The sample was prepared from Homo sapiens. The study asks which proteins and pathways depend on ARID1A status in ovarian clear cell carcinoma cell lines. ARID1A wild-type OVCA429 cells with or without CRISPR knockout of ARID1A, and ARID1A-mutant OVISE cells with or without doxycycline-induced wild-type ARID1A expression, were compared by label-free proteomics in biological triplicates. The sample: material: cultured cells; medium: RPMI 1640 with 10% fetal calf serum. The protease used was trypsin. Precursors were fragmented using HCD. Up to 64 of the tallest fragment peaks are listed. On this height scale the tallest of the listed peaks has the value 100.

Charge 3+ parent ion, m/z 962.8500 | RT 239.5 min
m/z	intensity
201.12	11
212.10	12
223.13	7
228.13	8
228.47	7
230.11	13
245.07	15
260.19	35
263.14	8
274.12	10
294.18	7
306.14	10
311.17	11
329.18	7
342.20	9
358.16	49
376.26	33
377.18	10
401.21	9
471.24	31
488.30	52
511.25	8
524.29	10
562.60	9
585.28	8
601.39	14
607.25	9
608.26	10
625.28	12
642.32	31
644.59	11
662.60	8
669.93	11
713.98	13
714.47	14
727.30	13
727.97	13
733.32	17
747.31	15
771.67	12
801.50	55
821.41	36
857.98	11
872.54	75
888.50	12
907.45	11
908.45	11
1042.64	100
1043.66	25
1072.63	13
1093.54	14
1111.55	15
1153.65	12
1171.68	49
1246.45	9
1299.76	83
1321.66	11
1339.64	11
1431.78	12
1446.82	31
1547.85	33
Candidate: VSLNNNPVSWVQTFGAEGLASLLDILK at M+1 - fair / VSLNNNPVSWVQ[Deamidated]TFGAEGLASLLDILK - speculative
Deamidation and a 13C precursor both add about 1 Da.
Source protein: Protein diaphanous homolog 1 (DIAPH1, O60610); Location: 170-196
Assignments for the leading candidate: 260.19 [y2]; 488.30 [y4]; 601.39 [y5]; 714.47 [y6]; 801.50 [y7]; 872.54 [y8]; 1042.64 [y10]; 1171.68 [y11]; 1299.76 [y13]; 1446.82 [y14]; 1547.85 [y15]; 642.32 [b6]; 1111.55 [b10]; 1153.65 [y11-H2O]; 511.25 [b5-NH3]; 625.28 [b6-NH3]; 821.41 [b8-NH3]; 907.45 [b9-H2O]; 908.45 [b9-NH3]; 1093.54 [b10-H2O]; 1321.66 [b12-NH3]; 201.12 [int(SL)]; 212.10 [int(NP)]; 228.13 [int(LN)]; 230.11 [int(QT)]; 274.12 [int(SW)]; 306.14 [int(TFG)]; 311.17 [int(NPV)]; 329.18 [int(VQT)]; 342.20 [int(LLD)]; 377.18 [int(QTF)]